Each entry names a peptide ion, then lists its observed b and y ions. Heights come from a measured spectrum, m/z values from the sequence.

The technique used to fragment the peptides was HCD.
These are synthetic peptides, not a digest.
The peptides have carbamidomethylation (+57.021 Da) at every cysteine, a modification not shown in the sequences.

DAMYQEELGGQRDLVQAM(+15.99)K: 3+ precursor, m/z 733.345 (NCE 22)
147.113	2	y(1)+
187.071	17	b(2)+
318.112	37	b(3)+
365.185	2	y(3)+
481.175	12	b(4)+
488.766	3	y(8)++
493.244	2	y(4)+
581.306	6	y(10)++
592.312	2	y(5)+
609.234	6	b(5)+
609.817	24	y(11)++
666.359	14	y(12)++
705.396	2	y(6)+
730.880	26	y(13)++
738.276	4	b(6)+
795.401	61	y(14)++
803.862	1	b(14)++
859.431	90	y(15)++
940.962	100	y(16)++
980.403	2	b(8)+
1006.482	22	y(17)++

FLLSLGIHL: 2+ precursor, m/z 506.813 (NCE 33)
132.102	22	y(1)+
261.160	100	b(2)+
269.161	91	y(2)+
439.266	27	y(4)+
552.350	16	y(5)+
639.382	43	y(6)+
752.466	74	y(7)+
865.551	12	y(8)+

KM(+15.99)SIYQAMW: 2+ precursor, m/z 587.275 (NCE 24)
205.097	100	y(1)+
276.138	2	b(2)+
320.162	1	b(5)++
336.138	40	y(2)+
363.170	3	b(3)+
384.191	12	b(6)++
407.175	6	y(3)+
419.710	40	b(7)++
476.254	9	b(4)+
485.230	5	b(8)++
535.233	4	y(4)+
639.317	6	b(5)+
698.297	4	y(5)+
767.376	16	b(6)+
838.413	70	b(7)+
969.453	84	b(8)+

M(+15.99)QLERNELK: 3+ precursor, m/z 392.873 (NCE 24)
147.113	26	y(1)+
260.197	42	y(2)+
276.101	10	b(2)+
330.195	14	y(5)++
389.185	4	b(3)+
389.239	1	y(3)+
394.717	59	y(6)++
451.259	100	y(7)++
459.211	17	b(7)++
503.282	5	y(4)+
515.288	37	y(8)++
518.228	1	b(4)+
917.415	6	b(7)+

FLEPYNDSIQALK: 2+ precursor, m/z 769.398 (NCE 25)
147.113	9	y(1)+
260.197	5	y(2)+
261.160	65	b(2)+
331.234	7	y(3)+
390.202	31	b(3)+
459.293	8	y(4)+
526.275	5	y(9)++
572.377	2	y(5)+
574.801	76	y(10)++
639.322	15	y(11)++
650.318	1	b(5)+
659.409	6	y(6)+
695.864	2	y(12)++
774.436	7	y(7)+
888.479	12	y(8)+
1051.542	6	y(9)+
1148.595	100	y(10)+
1277.637	15	y(11)+

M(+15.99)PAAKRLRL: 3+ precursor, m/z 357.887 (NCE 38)
132.102	18	y(1)+
279.198	11	y(4)++
288.203	87	y(2)+
343.245	17	y(5)++
378.764	53	y(6)++
401.287	74	y(3)+
414.282	100	y(7)++
462.809	96	y(8)++
557.388	9	y(4)+

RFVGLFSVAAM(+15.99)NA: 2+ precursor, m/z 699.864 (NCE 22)
204.098	57	y(2)+
304.177	7	b(2)+
351.133	65	y(3)+
403.245	19	b(3)+
422.170	54	y(4)+
453.763	6	b(8)++
460.267	5	b(4)+
489.282	31	b(9)++
493.208	64	y(5)+
524.801	52	b(10)++
573.351	39	b(5)+
592.276	14	y(6)+
598.318	54	b(11)++
655.340	36	b(12)++
679.308	23	y(7)+
720.419	46	b(6)+
807.451	19	b(7)+
826.376	16	y(8)+
906.520	100	b(8)+
977.557	80	b(9)+
996.482	6	y(10)+
1048.594	69	b(10)+
1095.550	2	y(11)+
1195.629	49	b(11)+

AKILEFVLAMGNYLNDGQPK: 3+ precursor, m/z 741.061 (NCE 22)
147.113	9	y(1)+
200.139	10	b(2)+
244.166	97	y(2)+
372.224	6	y(3)+
386.203	10	y(7)++
401.247	6	b(7)++
426.307	9	b(4)+
429.246	16	y(4)+
457.789	14	b(8)++
467.735	16	y(8)++
493.308	35	b(9)++
524.757	11	y(9)++
544.273	16	y(5)+
553.267	11	y(10)++
555.350	6	b(5)+
558.828	6	b(10)++
587.339	9	b(11)++
618.788	31	y(11)++
644.360	22	b(12)++
654.306	17	y(12)++
658.315	88	y(6)+
702.419	8	b(6)+
710.848	20	y(13)++
725.892	69	b(13)++
771.400	100	y(7)+
782.434	10	b(14)++
801.487	37	b(7)+
839.455	7	b(15)++
896.969	7	b(16)++
914.571	34	b(8)+
934.463	37	y(8)+
985.608	63	b(9)+
989.509	32	b(18)++
1048.506	18	y(9)+
1105.527	50	y(10)+
1116.649	19	b(10)+
1173.670	12	b(11)+
1236.568	13	y(11)+
1287.713	10	b(12)+

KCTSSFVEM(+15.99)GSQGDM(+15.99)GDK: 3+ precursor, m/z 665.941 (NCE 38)
147.113	31	y(1)+
262.140	8	y(2)+
289.133	9	b(2)+
319.161	32	y(3)+
356.160	5	b(6)++
390.181	5	b(3)+
466.197	43	y(4)+
529.200	6	y(10)++
564.245	30	b(5)+
638.245	65	y(6)+
711.313	100	b(6)+
766.304	18	y(7)+
810.381	46	b(7)+
853.336	9	y(8)+
910.357	41	y(9)+
939.424	26	b(8)+

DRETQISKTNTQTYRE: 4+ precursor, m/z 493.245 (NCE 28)
148.060	12	y(1)+
234.116	1	y(3)++
251.616	2	b(4)++
272.135	5	b(2)+
284.640	4	y(4)++
304.162	7	y(2)+
315.646	13	b(5)++
348.669	3	y(5)++
372.188	5	b(6)++
399.193	3	y(6)++
401.178	9	b(3)+
415.704	2	b(7)++
425.549	4	b(11)+++
467.225	33	y(3)+
468.236	7	b(12)+++
501.918	2	b(13)+++
502.226	26	b(4)+
530.275	2	b(9)++
568.273	100	y(4)+
570.786	7	y(9)++
587.297	23	b(10)++
608.306	1	b(15)+++
614.302	45	y(10)++
630.284	58	b(5)+
637.820	11	b(11)++
670.844	24	y(11)++
696.331	17	y(5)+
701.850	1	b(12)++
734.873	1	y(12)++
743.368	12	b(6)+
785.397	1	y(13)++
797.379	2	y(6)+
830.400	3	b(7)+
911.422	3	y(7)+
1012.469	4	y(8)+

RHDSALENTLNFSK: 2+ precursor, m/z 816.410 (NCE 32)
147.113	66	y(1)+
234.145	100	y(2)+
381.213	67	y(3)+
409.194	48	b(3)+
462.220	34	b(8)++
495.256	51	y(4)+
512.744	65	b(9)++
608.340	24	y(5)+
626.307	49	b(11)++
680.347	31	b(6)+
809.390	38	b(7)+
1024.481	35	b(9)+
1137.565	55	b(10)+
1251.608	49	b(11)+
1485.708	26	b(13)+